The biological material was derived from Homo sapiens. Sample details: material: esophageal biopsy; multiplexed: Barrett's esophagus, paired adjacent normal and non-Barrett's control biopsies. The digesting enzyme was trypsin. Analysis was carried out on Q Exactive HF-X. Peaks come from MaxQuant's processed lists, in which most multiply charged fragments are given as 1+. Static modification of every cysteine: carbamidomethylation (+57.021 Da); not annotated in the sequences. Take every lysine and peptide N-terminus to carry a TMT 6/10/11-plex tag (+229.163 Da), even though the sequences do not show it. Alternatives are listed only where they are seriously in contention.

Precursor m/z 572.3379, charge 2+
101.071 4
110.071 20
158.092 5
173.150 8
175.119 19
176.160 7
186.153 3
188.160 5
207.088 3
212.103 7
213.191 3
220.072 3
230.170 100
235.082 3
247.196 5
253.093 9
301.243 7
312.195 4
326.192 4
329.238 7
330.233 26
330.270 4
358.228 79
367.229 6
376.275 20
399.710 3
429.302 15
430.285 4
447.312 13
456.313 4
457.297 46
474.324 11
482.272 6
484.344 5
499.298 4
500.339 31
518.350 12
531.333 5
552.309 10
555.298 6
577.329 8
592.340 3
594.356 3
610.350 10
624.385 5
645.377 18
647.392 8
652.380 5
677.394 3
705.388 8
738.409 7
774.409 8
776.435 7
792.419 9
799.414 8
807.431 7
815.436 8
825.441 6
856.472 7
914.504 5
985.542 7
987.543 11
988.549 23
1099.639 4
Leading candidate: VTTNPNLR
Probability correct: 90%
PTMs: only the fixed ones; Formula: C46[13C]4H87N14[15N]O15; Calculated monoisotopic mass: 1142.6611 Da; Error: +0.2 ppm; Bond coverage: 6 of 7; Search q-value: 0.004; Neutral mass: 1142.661 Da
Fragment matches: 230.170 tag ion; 175.119 y1; 645.377 b4; 815.436 y7; 301.243 a1; 856.472 b6; 329.238 b1; 482.272 y4-NH3; 531.333 b3; 158.092 y1-NH3; 430.285 b2; 499.298 y4; 399.710 y7-NH3++